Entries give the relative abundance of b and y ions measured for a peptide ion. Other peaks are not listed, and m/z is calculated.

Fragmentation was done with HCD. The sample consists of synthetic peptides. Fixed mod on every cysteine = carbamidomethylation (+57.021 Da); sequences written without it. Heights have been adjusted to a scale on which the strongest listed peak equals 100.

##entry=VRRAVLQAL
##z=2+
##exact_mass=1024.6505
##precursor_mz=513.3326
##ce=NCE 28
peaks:
mz[132.102]=36 [y1]
mz[203.139]=58 [y2]
mz[256.177]=8 [b2]
mz[291.695]=9 [b5 2+]
mz[331.198]=13 [y3]
mz[348.237]=32 [b6 2+]
mz[412.267]=100 [b7 2+]
mz[444.282]=8 [y4]
mz[447.785]=85 [b8 2+]
mz[463.798]=5 [y8 2+]
mz[483.315]=6 [b4]
mz[582.383]=4 [b5]
mz[614.387]=4 [y6]
mz[695.468]=4 [b6]
mz[770.488]=13 [y7]

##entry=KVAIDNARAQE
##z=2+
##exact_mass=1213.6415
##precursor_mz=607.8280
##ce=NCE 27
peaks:
mz[148.060]=2 [y1]
mz[228.171]=20 [b2]
mz[276.119]=2 [y2]
mz[299.208]=10 [b3]
mz[347.156]=2 [y3]
mz[412.292]=12 [b4]
mz[434.754]=1 [b8 2+]
mz[458.728]=1 [y8 2+]
mz[470.272]=1 [b9 2+]
mz[494.246]=1 [y9 2+]
mz[503.257]=4 [y4]
mz[527.319]=13 [b5]
mz[534.301]=19 [b10 2+]
mz[543.781]=4 [y10 2+]
mz[574.294]=5 [y5]
mz[641.362]=1 [b6]
mz[688.337]=26 [y6]
mz[712.399]=1 [b7]
mz[803.364]=43 [y7]
mz[868.500]=2 [b8]
mz[916.448]=26 [y8]
mz[939.537]=3 [b9]
mz[987.485]=100 [y9]
mz[1067.596]=1 [b10]
mz[1086.554]=37 [y10]

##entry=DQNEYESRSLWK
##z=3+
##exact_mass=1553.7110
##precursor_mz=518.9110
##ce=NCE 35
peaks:
mz[147.113]=93 [y1]
mz[244.093]=100 [b2]
mz[333.192]=49 [y2]
mz[345.208]=6 [y5 2+]
mz[358.136]=8 [b3]
mz[388.724]=81 [y6 2+]
mz[446.276]=4 [y3]
mz[453.246]=89 [y7 2+]
mz[487.178]=3 [b4]
mz[533.308]=9 [y4]
mz[534.777]=88 [y8 2+]
mz[599.299]=43 [y9 2+]
mz[656.320]=99 [y10 2+]
mz[689.409]=4 [y5]
mz[776.441]=25 [y6]
mz[905.484]=25 [y7]
mz[1068.547]=25 [y8]
mz[1197.590]=2 [y9]

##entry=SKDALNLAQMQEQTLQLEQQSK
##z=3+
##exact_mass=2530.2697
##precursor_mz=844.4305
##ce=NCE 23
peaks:
mz[147.113]=44 [y1]
mz[234.145]=27 [y2]
mz[490.262]=41 [y4]
mz[619.305]=69 [y5]
mz[665.327]=29 [b12 2+]
mz[732.389]=100 [y6]
mz[779.880]=31 [b14 2+]
mz[795.893]=29 [y13 2+]
mz[836.422]=63 [b15 2+]
mz[859.923]=28 [y14 2+]
mz[860.447]=96 [y7]
mz[895.441]=28 [y15 2+]
mz[900.451]=48 [b16 2+]
mz[941.505]=36 [b9]
mz[973.531]=63 [y8]
mz[1072.546]=34 [b10]
mz[1074.579]=48 [y9]
mz[1202.638]=46 [y10]
mz[1329.647]=29 [b12]
mz[1331.680]=37 [y11]

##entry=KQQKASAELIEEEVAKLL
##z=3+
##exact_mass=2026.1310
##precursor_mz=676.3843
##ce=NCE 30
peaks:
mz[132.102]=28 [y1]
mz[245.186]=48 [y2]
mz[257.161]=6 [b2]
mz[336.195]=2 [b6 2+]
mz[371.714]=4 [b7 2+]
mz[373.281]=36 [y3]
mz[385.219]=15 [b3]
mz[436.235]=23 [b8 2+]
mz[444.318]=32 [y4]
mz[465.761]=2 [y8 2+]
mz[492.777]=100 [b9 2+]
mz[513.314]=10 [b4]
mz[522.303]=3 [y9 2+]
mz[543.386]=18 [y5]
mz[549.319]=43 [b10 2+]
mz[584.352]=8 [b5]
mz[613.841]=27 [b11 2+]
mz[671.383]=10 [b6]
mz[672.429]=19 [y6]
mz[678.362]=24 [b12 2+]
mz[742.421]=8 [b7]
mz[742.883]=46 [b13 2+]
mz[792.417]=32 [b14 2+]
mz[801.472]=30 [y7]
mz[827.936]=40 [b15 2+]
mz[871.463]=20 [b8]
mz[891.983]=41 [b16 2+]
mz[930.514]=48 [y8]
mz[948.525]=22 [b17 2+]
mz[984.547]=33 [b9]
mz[1043.598]=16 [y9]
mz[1097.631]=15 [b10]
mz[1156.682]=3 [y10]
mz[1226.674]=4 [b11]

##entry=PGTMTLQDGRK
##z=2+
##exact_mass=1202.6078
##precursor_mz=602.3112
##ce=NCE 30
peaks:
mz[147.113]=7 [y1]
mz[155.081]=11 [b2]
mz[256.129]=20 [b3]
mz[360.235]=19 [y3]
mz[387.170]=6 [b4]
mz[409.230]=1 [y7 2+]
mz[474.750]=4 [y8 2+]
mz[475.262]=10 [y4]
mz[488.217]=3 [b5]
mz[525.274]=7 [y9 2+]
mz[529.258]=5 [b10 2+]
mz[553.785]=10 [y10 2+]
mz[601.301]=1 [b6]
mz[603.321]=100 [y5]
mz[716.405]=17 [y6]
mz[817.453]=25 [y7]
mz[844.387]=5 [b8]
mz[948.493]=14 [y8]
mz[1049.541]=7 [y9]
mz[1057.510]=1 [b10]
mz[1106.562]=12 [y10]

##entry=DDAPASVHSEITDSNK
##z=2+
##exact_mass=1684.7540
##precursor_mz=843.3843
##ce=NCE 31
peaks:
mz[147.113]=9 [y1]
mz[231.061]=23 [b2]
mz[261.156]=9 [y2]
mz[302.098]=14 [b3]
mz[348.188]=25 [y3]
mz[399.151]=10 [b4]
mz[463.215]=10 [y4]
mz[470.188]=7 [b5]
mz[515.744]=7 [y9 2+]
mz[557.220]=6 [b6]
mz[564.262]=18 [y5]
mz[565.278]=4 [y10 2+]
mz[608.794]=12 [y11 2+]
mz[644.312]=4 [y12 2+]
mz[656.289]=5 [b7]
mz[677.346]=9 [y6]
mz[692.839]=100 [y13 2+]
mz[728.357]=49 [y14 2+]
mz[785.871]=8 [y15 2+]
mz[793.348]=9 [b8]
mz[806.389]=8 [y7]
mz[880.380]=4 [b9]
mz[893.421]=33 [y8]
mz[1009.422]=7 [b10]
mz[1030.480]=60 [y9]
mz[1122.506]=8 [b11]
mz[1129.548]=12 [y10]
mz[1216.580]=15 [y11]
mz[1223.554]=1 [b12]
mz[1287.618]=9 [y12]
mz[1338.581]=7 [b13]
mz[1384.670]=11 [y13]
mz[1425.613]=2 [b14]

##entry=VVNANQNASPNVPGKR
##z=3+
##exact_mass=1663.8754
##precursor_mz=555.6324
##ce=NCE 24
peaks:
mz[175.119]=1 [y1]
mz[199.144]=23 [b2]
mz[229.148]=1 [y4 2+]
mz[313.187]=7 [b3]
mz[384.224]=12 [b4]
mz[384.230]=12 [y7 2+]
mz[427.746]=3 [y8 2+]
mz[457.288]=14 [y4]
mz[463.264]=2 [y9 2+]
mz[498.267]=1 [b5]
mz[520.286]=7 [y10 2+]
mz[584.315]=5 [y11 2+]
mz[626.326]=1 [b6]
mz[641.337]=17 [y12 2+]
mz[670.399]=1 [y6]
mz[676.855]=17 [y13 2+]
mz[733.877]=100 [y14 2+]
mz[740.369]=3 [b7]
mz[767.452]=11 [y7]
mz[783.411]=12 [y15 2+]
mz[811.406]=1 [b8]
mz[854.484]=4 [y8]
mz[925.521]=2 [y9]
mz[1039.564]=2 [y10]
mz[1109.533]=1 [b11]

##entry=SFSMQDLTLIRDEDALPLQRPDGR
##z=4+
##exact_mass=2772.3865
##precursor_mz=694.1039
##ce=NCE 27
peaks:
mz[175.119]=1 [y1]
mz[232.140]=13 [y2]
mz[235.108]=21 [b2]
mz[322.140]=11 [b3]
mz[444.220]=1 [y4]
mz[453.180]=1 [b4]
mz[469.762]=2 [y8 2+]
mz[526.304]=1 [y9 2+]
mz[546.617]=4 [y14 3+]
mz[561.823]=9 [y10 2+]
mz[584.311]=3 [y15 3+]
mz[619.336]=2 [y11 2+]
mz[622.006]=5 [y16 3+]
mz[646.837]=1 [b11 2+]
mz[655.689]=10 [y17 3+]
mz[683.857]=2 [y12 2+]
mz[693.383]=12 [y18 3+]
mz[696.266]=1 [b6]
mz[704.350]=1 [b12 2+]
mz[731.726]=28 [y19 3+]
mz[741.371]=1 [y13 2+]
mz[774.412]=42 [y20 3+]
mz[777.398]=1 [b20 3+]
mz[818.092]=23 [y21 3+]
mz[819.421]=2 [y14 2+]
mz[847.103]=100 [y22 3+]
mz[848.092]=51 [b22 3+]
mz[896.125]=1 [y23 3+]
mz[938.517]=1 [y8]
mz[983.029]=1 [y17 2+]

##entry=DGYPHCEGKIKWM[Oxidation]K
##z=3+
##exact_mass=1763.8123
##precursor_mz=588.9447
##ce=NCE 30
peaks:
mz[147.113]=17 [y1]
mz[173.056]=5 [b2]
mz[294.148]=8 [y2]
mz[336.119]=7 [b3]
mz[361.207]=2 [y5 2+]
mz[433.172]=2 [b4]
mz[453.765]=5 [y7 2+]
mz[480.228]=13 [y3]
mz[518.286]=2 [y8 2+]
mz[598.302]=9 [y9 2+]
mz[608.323]=10 [y4]
mz[643.303]=3 [b11 2+]
mz[666.831]=26 [y10 2+]
mz[715.358]=100 [y11 2+]
mz[721.407]=7 [y5]
mz[796.889]=3 [y12 2+]
mz[825.400]=2 [y13 2+]
mz[859.304]=2 [b7]
mz[906.523]=3 [y7]
mz[916.325]=2 [b8]
mz[1035.566]=3 [y8]

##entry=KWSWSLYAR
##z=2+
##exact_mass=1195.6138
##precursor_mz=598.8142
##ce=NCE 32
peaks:
mz[175.119]=11 [y1]
mz[246.156]=3 [y2]
mz[315.182]=9 [b2]
mz[402.214]=3 [b3]
mz[409.219]=5 [y3]
mz[522.303]=5 [y4]
mz[588.293]=1 [b4]
mz[609.336]=22 [y5]
mz[788.409]=1 [b6]
mz[795.415]=24 [y6]
mz[882.447]=100 [y7]
mz[1068.526]=58 [y8]

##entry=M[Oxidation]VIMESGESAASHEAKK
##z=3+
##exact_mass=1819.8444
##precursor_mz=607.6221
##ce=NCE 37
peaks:
mz[147.113]=45 [y1]
mz[247.111]=100 [b2]
mz[275.208]=14 [y2]
mz[306.677]=4 [y5 2+]
mz[346.245]=34 [y3]
mz[350.193]=8 [y6 2+]
mz[360.195]=97 [b3]
mz[385.711]=4 [y7 2+]
mz[464.746]=17 [y9 2+]
mz[475.287]=25 [y4]
mz[491.236]=5 [b4]
mz[529.267]=6 [y10 2+]
mz[557.778]=16 [y11 2+]
mz[601.294]=56 [y12 2+]
mz[612.346]=39 [y5]
mz[665.815]=33 [y13 2+]
mz[699.378]=62 [y6]
mz[731.336]=49 [y14 2+]
mz[770.416]=74 [y7]
mz[787.878]=18 [y15 2+]
mz[841.453]=46 [y8]
mz[928.485]=100 [y9]
mz[1057.527]=22 [y10]
mz[1114.549]=45 [y11]
mz[1201.581]=79 [y12]
mz[1330.623]=37 [y13]
mz[1461.664]=15 [y14]